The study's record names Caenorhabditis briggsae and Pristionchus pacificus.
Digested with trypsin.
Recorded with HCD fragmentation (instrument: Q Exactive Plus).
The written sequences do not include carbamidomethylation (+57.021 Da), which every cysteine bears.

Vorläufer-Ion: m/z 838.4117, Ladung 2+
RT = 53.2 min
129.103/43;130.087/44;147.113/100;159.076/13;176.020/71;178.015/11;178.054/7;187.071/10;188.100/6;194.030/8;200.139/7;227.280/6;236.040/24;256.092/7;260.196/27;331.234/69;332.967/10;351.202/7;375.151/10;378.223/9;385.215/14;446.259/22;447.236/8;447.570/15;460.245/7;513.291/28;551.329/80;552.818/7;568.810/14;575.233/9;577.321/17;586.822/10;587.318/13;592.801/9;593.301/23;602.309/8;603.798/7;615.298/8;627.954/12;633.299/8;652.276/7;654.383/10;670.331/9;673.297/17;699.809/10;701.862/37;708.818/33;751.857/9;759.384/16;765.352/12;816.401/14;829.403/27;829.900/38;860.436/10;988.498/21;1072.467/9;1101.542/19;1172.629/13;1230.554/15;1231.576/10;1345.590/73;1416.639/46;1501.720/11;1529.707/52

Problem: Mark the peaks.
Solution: 147.113 = y1, 260.196 = y2, 331.234 = y3, 446.259 = y4, 860.436 = y7, 988.498 = y8, 1172.629 = y10, 586.822 = y10 2+, 701.862 = y12 2+, 759.384 = y13 2+, 159.076 = b2, 375.151 = b4, 575.233 = b6, 1230.554 = b11, 1345.590 = b12, 673.297 = b12 2+, 1416.639 = b13, 708.818 = b13 2+, 1529.707 = b14, 765.352 = b14 2+, 129.103 = y1-H2O, 130.087 = y1-NH3, 256.092 = b3-H2O, 699.809 = b13-H2O 2+, 1501.720 = a14, 829.403 = precursor-H2O 2+, 829.900 = precursor-NH3 2+, 187.071 = internal DA, 587.318 = y10 2+ M+1

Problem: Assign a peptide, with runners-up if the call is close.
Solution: GTDTEAIQREEDAIK
Estimated probability: 99%
Other contenders: nothing close